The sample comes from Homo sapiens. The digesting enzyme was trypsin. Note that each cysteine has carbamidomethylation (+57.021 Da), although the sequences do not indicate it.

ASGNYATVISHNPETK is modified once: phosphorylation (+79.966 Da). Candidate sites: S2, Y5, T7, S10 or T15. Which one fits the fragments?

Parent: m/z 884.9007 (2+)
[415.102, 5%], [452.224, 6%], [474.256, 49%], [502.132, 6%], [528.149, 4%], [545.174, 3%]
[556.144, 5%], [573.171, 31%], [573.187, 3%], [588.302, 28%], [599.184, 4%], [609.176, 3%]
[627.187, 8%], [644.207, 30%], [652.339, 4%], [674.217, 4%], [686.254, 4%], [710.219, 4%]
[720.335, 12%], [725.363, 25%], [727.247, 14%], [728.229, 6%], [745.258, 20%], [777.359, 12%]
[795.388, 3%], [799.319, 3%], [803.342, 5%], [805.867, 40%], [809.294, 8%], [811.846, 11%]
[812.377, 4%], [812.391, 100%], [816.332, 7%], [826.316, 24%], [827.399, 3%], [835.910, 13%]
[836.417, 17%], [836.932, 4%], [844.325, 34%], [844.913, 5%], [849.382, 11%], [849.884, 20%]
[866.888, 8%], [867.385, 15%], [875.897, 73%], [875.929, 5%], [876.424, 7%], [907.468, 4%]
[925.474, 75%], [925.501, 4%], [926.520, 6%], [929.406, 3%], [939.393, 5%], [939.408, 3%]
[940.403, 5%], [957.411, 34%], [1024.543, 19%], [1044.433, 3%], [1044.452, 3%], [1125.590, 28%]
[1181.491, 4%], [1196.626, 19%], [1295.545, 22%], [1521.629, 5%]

Y5 carries the modification: ASGNY[Phospho]ATVISHNPETK. What is seen for b5+ at 573.171, b6+ at 644.207 and y10+ at 1125.590 fits Y5 and does not fit T7. The ions y12++ at 720.335, y13++ at 777.359 and y14++ at 805.867 fit Y5 and not S2. y7+ at 812.391, y8+ at 925.474 and b9+ at 957.411 can be matched with the modification on Y5, but not with it on S10.

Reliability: 0.99
Annotated peaks:
415.102,internal GNY[Phospho]
452.224,internal ISHN
474.256,y4+
502.132,internal SGNY[Phospho]
545.174,a5+
556.144,b5-NH3+
573.171,b5+
588.302,y5+
627.187,b6-NH3+
644.207,b6+
720.335,y12++
725.363,y6+
727.247,b7-H2O+
728.229,b7-NH3+
745.258,b7+
777.359,y13++
803.342,b15-NH3++
805.867,y14++
811.846,b15++
812.391,y7+
816.332,a8+
826.316,b8-H2O+
835.910,precursor-H3PO4++
836.417,precursor-H3PO4++ M+1
844.325,b8+
849.382,y15++
849.884,y15++ M+1
875.897,precursor-H2O++
907.468,y8-H2O+
925.474,y8+
939.393,b9-H2O+
940.403,b9-H2O+ M+1
957.411,b9+
1024.543,y9+
1044.433,b10+
1125.590,y10+
1181.491,b11+
1196.626,y11+
1295.545,b12+
1521.629,b14+